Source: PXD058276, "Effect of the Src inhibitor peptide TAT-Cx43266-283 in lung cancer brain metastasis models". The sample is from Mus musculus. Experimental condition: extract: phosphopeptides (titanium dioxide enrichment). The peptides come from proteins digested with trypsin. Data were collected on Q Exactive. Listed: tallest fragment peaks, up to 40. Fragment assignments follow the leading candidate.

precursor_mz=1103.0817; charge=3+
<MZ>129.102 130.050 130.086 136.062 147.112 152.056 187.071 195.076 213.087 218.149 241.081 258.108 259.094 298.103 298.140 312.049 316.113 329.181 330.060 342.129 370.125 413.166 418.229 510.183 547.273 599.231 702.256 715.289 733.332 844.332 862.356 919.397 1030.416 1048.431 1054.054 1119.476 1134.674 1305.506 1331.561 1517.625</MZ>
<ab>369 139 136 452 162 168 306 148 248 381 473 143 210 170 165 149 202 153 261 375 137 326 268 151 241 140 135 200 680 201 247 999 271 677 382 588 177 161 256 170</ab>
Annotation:
147.112  y1+ +K
218.149  y2+ +A
418.229  y4+ +AE
547.273  y5+ +E
733.332  y7+ +GE
919.397  y9+ +GE
1048.431  y10+ +E
1119.476  y11+ +A
187.071  b2+ +EG
1305.506  b12+
129.102  y1-H2O+
130.086  y1-NH3+
329.181  y3-H2O+
1331.561  y13-H3PO4+
1517.625  y15-H3PO4+
715.289  b7-H2O+
844.332  b8-H2O+
241.081  EE-H2O internal
258.108  EQ internal
259.094  EE internal
298.103  EGE-H2O internal
316.113  EGE internal
Proposed peptides:
  EGSSEKDEGEQEEEEGET(ph)EAEGEGEEAEAK (80%)
Precursor neutral mass: 3306.223 Da